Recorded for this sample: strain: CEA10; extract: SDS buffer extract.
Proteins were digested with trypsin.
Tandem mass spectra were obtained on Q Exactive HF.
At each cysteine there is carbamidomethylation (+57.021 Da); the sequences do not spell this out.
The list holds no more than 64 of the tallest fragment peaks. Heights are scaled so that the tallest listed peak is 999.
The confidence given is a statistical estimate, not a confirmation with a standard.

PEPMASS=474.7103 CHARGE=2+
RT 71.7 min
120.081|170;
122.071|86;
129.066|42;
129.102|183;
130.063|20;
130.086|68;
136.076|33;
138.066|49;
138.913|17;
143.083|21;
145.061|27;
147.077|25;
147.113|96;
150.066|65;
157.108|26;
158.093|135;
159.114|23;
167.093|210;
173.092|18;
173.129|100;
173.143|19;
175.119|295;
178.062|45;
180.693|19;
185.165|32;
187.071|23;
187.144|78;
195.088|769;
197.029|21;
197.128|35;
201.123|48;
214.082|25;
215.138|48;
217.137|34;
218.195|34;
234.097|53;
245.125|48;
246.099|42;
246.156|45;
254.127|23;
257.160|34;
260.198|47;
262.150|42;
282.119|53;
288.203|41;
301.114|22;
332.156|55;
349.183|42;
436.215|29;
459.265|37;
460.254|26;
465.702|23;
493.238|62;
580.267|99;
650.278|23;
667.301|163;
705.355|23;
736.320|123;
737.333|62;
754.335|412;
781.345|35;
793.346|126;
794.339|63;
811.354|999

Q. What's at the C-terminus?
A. R, arginine.

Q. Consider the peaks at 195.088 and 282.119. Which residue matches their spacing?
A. The separation is 87.031, consistent with serine (S) at residue mass 87.032.

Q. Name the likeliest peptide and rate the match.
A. HGSSSGSSSR (99%)

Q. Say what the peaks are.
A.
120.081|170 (n/a);
122.071|86 (n/a);
129.066|42 (n/a);
129.102|183 (n/a);
130.063|20 (n/a);
130.086|68 (n/a);
136.076|33 (n/a);
138.066|49 (n/a);
138.913|17 (n/a);
143.083|21 (n/a);
145.061|27 (int(GS));
147.077|25 (n/a);
147.113|96 (n/a);
150.066|65 (n/a);
157.108|26 (y(1)-H2O);
158.093|135 (y(1)-NH3);
159.114|23 (n/a);
167.093|210 (a(2));
173.092|18 (n/a);
173.129|100 (n/a);
173.143|19 (n/a);
175.119|295 (y(1));
178.062|45 (n/a);
180.693|19 (n/a);
185.165|32 (n/a);
187.071|23 (n/a);
187.144|78 (n/a);
195.088|769 (b(2));
197.029|21 (n/a);
197.128|35 (n/a);
201.123|48 (n/a);
214.082|25 (n/a);
215.138|48 (n/a);
217.137|34 (n/a);
218.195|34 (n/a);
234.097|53 (n/a);
245.125|48 (y(2)-NH3);
246.099|42 (n/a);
246.156|45 (n/a);
254.127|23 (a(3));
257.160|34 (n/a);
260.198|47 (n/a);
262.150|42 (y(2));
282.119|53 (b(3));
288.203|41 (n/a);
301.114|22 (n/a);
332.156|55 (y(3)-NH3);
349.183|42 (y(3));
436.215|29 (y(4));
459.265|37 (n/a);
460.254|26 (n/a);
465.702|23 (precursor-H2O++);
493.238|62 (y(5));
580.267|99 (y(6));
650.278|23 (y(7)-NH3);
667.301|163 (y(7));
705.355|23 (n/a);
736.320|123 (y(8)-H2O);
737.333|62 (n/a);
754.335|412 (y(8));
781.345|35 (n/a);
793.346|126 (y(9)-H2O);
794.339|63 (n/a);
811.354|999 (y(9))

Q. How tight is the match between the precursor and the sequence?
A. m/z (calc) = 474.7101; error = +0.4 ppm.

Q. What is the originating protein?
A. Hornerin (HRNR, Q86YZ3, Homo sapiens), residues 2149 to 2158.

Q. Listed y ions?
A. y1, y2, y3, y4, y5, y6, y7, y8 and y9.

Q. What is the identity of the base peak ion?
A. m/z 811.354 is assigned as y(9), that is, the last 9 residues (GSSSGSSSR), charge 1+.